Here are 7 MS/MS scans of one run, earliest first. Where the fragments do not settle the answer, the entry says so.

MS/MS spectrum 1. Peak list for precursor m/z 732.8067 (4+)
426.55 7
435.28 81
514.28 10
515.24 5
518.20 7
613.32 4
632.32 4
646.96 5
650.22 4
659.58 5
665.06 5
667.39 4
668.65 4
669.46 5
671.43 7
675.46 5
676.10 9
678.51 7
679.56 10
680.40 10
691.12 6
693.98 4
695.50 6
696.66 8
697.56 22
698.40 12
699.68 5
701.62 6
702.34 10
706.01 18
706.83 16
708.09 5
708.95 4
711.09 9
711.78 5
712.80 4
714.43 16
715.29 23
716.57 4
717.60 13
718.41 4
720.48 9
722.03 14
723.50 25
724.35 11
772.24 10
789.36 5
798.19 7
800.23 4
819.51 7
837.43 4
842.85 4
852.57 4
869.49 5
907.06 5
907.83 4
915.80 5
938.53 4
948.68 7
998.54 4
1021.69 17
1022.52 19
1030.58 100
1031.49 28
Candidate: NDQDTWDYTNPNLSGQGDPGSNPNKR + a calcium ion in place of two protons (+37.947 Da) (site open)
Posterior probability: 0.40
Next best: none
Fragment annotation: 514.28 is y4, 715.29 is y6 +SN, 772.24 is y7 +G, 869.49 is y8 +P, 435.28 is y8(2+), 1022.52 is y9 +D[Cation:Ca], 1030.58 is b18(2+), 676.10 is y13(2+) or b11(2+)

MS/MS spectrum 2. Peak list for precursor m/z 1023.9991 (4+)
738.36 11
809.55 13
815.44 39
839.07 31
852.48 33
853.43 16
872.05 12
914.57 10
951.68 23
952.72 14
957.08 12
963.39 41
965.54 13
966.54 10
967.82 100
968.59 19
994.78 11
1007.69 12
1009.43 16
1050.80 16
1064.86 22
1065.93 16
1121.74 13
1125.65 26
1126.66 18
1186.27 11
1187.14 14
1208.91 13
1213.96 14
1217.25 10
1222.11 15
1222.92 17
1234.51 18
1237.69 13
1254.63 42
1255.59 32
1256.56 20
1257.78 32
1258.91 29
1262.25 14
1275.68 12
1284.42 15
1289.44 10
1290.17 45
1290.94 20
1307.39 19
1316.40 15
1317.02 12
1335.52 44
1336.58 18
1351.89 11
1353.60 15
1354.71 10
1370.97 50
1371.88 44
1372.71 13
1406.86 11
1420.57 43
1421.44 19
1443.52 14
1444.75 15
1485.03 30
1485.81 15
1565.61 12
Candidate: IIPTLEEGLQLPSPTATSQLPLESDAVEC[Carbamidomethyl]LNYQHYK + a calcium ion in place of two protons (+37.947 Da) (site open)
Posterior probability: 0.40
Next best: none
Fragment annotation: 738.36 is y5, 852.48 is y6 +N, 965.54 is y7 +L, 1125.65 is y8 +C[Carbamidomethyl], 1254.63 is y9 +E, 1353.60 is y10 +V, 1217.25 is y20(2+), 1351.89 is y23(2+) +PTA, 1234.51 is b23(2+), 1335.52 is b25(2+) +SD, 1370.97 is b26(2+) +A, 1420.57 is b27(2+) +V, 1485.03 is b28(2+) +E, 1126.66 is y8+i, 1255.59 is y9+i, 1354.71 is y10+i

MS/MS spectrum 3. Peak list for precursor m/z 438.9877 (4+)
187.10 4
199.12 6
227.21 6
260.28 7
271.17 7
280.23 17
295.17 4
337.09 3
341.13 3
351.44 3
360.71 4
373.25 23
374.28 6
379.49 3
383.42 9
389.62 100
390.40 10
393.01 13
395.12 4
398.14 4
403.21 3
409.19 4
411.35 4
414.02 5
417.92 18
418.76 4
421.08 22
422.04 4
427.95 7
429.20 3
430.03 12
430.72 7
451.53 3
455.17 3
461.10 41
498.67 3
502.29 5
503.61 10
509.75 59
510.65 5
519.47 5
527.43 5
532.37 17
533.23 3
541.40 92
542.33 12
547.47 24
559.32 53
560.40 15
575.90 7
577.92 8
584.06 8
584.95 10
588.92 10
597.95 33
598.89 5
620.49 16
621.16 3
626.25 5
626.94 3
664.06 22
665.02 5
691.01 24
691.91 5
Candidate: ILSISADIETIGEILK + a calcium ion in place of two protons (+37.947 Da) (site open)
Posterior probability: 0.90
Next best: none
Fragment annotation: 260.28 is y2 +LK, 373.25 is y3 +I, 502.29 is y4 +E, 559.32 is y5 +G, 280.23 is y5(2+), 584.95 is y10(2+), 620.49 is y11(2+) +A, 664.06 is y12(2+) +S, 227.21 is b2 +IL, 541.40 is b10(2+), 597.95 is b11(2+) +I, 691.01 is b13(2+) +GE, 532.37 is b10-H2O(2+), 588.92 is b11-H2O(2+), 199.12 is a2, 374.28 is y3+i, 560.40 is y5+i

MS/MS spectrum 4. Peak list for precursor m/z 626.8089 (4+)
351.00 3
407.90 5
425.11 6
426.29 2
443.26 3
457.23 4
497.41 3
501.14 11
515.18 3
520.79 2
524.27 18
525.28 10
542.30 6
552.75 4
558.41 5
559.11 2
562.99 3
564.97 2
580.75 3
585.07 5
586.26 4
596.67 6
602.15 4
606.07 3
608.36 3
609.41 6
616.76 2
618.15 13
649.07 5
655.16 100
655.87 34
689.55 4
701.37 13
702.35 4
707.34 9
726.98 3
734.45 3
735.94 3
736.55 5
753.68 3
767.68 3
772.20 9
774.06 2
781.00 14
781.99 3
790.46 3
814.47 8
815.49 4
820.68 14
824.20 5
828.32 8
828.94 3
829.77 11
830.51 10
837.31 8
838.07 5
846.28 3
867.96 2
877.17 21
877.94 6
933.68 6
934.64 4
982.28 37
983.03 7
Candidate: QGLSGVPILSEEELSLLDEFYK, carrying a calcium ion in place of two protons (+37.947 Da) at an undetermined site
Posterior probability: 0.40
Next best: none
Fragment annotation: 457.23 is y3 +FYK, 701.37 is y5 +DE, 814.47 is y6 +L, 820.68 is y13(2+), 877.17 is y14(2+) +L, 982.28 is y16(2+) +PI, 443.26 is b5, 542.30 is b6 +V, 524.27 is b6-H2O, 702.35 is y5+i, 815.49 is y6+i

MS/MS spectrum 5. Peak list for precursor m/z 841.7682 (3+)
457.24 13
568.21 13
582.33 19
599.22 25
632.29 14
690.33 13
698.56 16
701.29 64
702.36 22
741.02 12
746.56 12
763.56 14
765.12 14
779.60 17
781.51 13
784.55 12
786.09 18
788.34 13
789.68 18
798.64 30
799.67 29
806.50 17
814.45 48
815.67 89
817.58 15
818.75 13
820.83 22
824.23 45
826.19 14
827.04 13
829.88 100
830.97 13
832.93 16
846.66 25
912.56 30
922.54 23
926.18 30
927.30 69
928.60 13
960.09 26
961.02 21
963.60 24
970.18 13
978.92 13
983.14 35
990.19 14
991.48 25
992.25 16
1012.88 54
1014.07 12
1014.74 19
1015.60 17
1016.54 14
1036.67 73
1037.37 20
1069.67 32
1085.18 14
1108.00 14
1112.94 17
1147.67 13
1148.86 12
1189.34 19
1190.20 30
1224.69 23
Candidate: [Carbamidomethyl]-QGLSGVPILSEEELSLLDEFYK
Posterior probability: 0.30
Next best: none
Fragment annotation: 457.24 is y3 +FYK, 701.29 is y5 +DE, 814.45 is y6 +L, 927.30 is y7 +L, 1012.88 is y17(2+), 599.22 is b6, 922.54 is b9 +PIL, 798.64 is b15(2+), 1189.34 is b21(2+), 568.21 is y4-H2O, 991.48 is b10-H2O, 746.56 is b14-H2O(2+), 702.36 is y5+i

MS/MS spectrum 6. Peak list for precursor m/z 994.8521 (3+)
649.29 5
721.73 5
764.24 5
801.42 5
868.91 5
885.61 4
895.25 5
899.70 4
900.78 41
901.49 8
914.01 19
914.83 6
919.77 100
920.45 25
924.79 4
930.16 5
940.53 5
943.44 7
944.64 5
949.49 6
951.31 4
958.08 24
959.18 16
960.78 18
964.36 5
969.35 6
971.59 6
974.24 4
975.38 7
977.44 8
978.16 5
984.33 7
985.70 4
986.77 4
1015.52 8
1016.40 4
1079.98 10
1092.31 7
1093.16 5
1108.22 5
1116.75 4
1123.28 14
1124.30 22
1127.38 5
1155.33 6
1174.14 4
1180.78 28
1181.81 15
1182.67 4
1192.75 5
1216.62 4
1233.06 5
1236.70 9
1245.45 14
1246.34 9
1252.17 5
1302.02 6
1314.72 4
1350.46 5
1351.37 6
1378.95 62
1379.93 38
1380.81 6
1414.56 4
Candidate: no peptide assigned

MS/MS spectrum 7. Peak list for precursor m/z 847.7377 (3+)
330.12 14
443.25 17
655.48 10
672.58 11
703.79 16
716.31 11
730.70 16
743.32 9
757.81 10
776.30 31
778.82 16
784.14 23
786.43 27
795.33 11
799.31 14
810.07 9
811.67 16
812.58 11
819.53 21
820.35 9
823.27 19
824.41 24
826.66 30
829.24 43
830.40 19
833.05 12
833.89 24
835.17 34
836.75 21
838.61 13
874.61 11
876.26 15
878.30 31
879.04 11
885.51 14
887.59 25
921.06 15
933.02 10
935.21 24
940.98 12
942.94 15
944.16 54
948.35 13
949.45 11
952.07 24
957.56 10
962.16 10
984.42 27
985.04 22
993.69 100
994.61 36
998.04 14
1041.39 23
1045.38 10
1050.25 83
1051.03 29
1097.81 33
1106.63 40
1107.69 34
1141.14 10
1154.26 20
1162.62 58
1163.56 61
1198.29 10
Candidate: TDLLIVLSDVEGLFDSPPGSDDAK + a potassium ion in place of a proton (+37.956 Da) (site open)
Posterior probability: 0.40
Next best: none
Fragment annotation: 824.41 is y8, 672.58 is y13(2+), 786.43 is y15(2+) +VE, 887.59 is y17(2+) +SD, 944.16 is y18(2+) +L, 993.69 is y19(2+) +V, 1050.25 is y20(2+) +I, 1106.63 is y21(2+) +L, 1163.56 is y22(2+) +L, 330.12 is b3 +TDL, 443.25 is b4 +L, 655.48 is b6 +IV, 1162.62 is b22(2+), 1198.29 is b23(2+) +A

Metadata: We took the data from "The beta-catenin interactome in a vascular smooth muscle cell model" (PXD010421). Derived from Rattus norvegicus. Recorded for this sample: strain: A10 (ATCC CRL-1476); material: aortic vascular smooth muscle cells; medium: high glucose DMEM with 10% fetal bovine serum; treatment: rabbit serum control pull-down; extract: immunoprecipitate eluate. The digestion used trypsin. The spectra come from LTQ Orbitrap Elite, and fragmentation was by CID. Expect fragment mass errors of up to 0.5 m/z.